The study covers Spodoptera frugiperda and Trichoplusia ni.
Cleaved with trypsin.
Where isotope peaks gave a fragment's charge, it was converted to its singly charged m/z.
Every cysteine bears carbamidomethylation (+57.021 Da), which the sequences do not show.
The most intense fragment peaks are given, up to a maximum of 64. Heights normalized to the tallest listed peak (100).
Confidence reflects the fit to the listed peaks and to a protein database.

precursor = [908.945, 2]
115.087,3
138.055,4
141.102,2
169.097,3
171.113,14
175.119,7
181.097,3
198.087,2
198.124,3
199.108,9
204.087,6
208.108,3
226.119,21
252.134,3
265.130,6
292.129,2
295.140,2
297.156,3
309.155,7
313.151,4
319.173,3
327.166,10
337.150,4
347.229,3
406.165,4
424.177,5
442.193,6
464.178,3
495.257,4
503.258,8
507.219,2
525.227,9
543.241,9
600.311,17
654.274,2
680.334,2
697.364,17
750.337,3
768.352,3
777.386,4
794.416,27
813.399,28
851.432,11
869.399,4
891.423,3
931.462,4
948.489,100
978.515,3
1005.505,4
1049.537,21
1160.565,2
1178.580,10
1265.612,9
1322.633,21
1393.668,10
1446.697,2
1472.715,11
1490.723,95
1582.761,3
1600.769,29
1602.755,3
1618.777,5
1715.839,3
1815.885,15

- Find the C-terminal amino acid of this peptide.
  Arginine, written R.

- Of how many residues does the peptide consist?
  Length: 19 residues.

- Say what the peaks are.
  175.119 = y1; 319.173 = y3; 503.258 = y5; 600.311 = y6; 697.364 = y7; 794.416 = y8; 851.432 = y9; 948.489 = y10; 1049.537 = y11; 1178.580 = y12; 1265.612 = y13; 1322.633 = y14; 1393.668 = y15; 1490.723 = y16; 1618.777 = y17; 1715.839 = y18; 199.108 = b2; 327.166 = b3; 495.257 = b5; 768.352 = b8; 869.399 = b9; 680.334 = y7-NH3; 777.386 = y8-NH3; 931.462 = y10-NH3; 1160.565 = y12-H2O; 1472.715 = y16-H2O; 1600.769 = y17-H2O; 181.097 = b2-H2O; 309.155 = b3-H2O; 750.337 = b8-H2O; 171.113 = a2; 141.102 = internal-PA-CO; 169.097 = internal-PA; 198.124 = internal-PQ-CO; 226.119 = internal-PQ; 252.134 = internal-PGP; 297.156 = internal-QPA; 313.151 = internal-PAGS; 442.193 = internal-PAGSE; 543.241 = internal-PAGSET

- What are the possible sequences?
    TPQPAGSETPGPPPPSGSR 99%

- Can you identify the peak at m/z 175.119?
  For m/z 175.119, the assignment is y1: the last residue (R), charge 1+.

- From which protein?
  Negative elongation factor E isoform X1 (LOC118273345, A0A9R0DAF8, Spodoptera frugiperda), residues 153 to 171.

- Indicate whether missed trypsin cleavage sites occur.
  It has none.

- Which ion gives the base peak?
  The peak at m/z 948.489 belongs to y10, i.e. the last 10 residues (PGPPPPSGSR), charge 1+.